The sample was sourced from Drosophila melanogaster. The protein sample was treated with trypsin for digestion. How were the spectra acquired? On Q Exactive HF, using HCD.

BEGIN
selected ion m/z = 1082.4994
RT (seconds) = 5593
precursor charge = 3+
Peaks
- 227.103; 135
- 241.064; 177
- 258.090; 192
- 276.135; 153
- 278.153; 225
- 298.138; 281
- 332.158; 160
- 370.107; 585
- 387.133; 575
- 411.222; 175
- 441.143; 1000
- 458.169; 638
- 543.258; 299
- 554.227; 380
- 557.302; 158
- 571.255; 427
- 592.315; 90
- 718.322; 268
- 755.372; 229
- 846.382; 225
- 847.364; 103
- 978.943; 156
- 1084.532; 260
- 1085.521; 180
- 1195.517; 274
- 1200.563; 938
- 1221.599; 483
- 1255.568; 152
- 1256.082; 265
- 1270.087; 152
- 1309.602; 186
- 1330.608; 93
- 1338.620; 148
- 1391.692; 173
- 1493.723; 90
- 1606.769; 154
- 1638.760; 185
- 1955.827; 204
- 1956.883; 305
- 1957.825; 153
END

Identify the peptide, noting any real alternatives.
{"C(cam)PEALFQPSFLGMESC(cam)GIHETVYNSIMK": "almost certain, 99%"}

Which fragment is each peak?
227.103 (int. PE), 258.090 (b2), 276.135 (int. FQ), 278.153 (y2), 298.138 (int. PEA), 332.158 (int. PSF), 387.133 (b3), 411.222 (int. PEAL), 458.169 (b4), 543.258 (a5), 571.255 (b5), 592.315 (y5), 718.322 (b6), 755.372 (y6), 846.382 (b7), 1084.532 (y9), 1200.563 (y21++), 1221.599 (y10), 1255.568 (y22-H2O++), 1256.082 (y22-NH3++), 1330.608 (b12-NH3), 1391.692 (y12), 1638.760 (y14)

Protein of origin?
Actin, indirect flight muscle (Act88F, P83967), residues 258 to 285.

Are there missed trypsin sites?
Zero.

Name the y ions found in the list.
y2, y5, y6, y9, y10, y12, y14 and y21.

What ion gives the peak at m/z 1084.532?
m/z 1084.532, ion y9, the last 9 residues (ETVYNSIMK), charge 1+.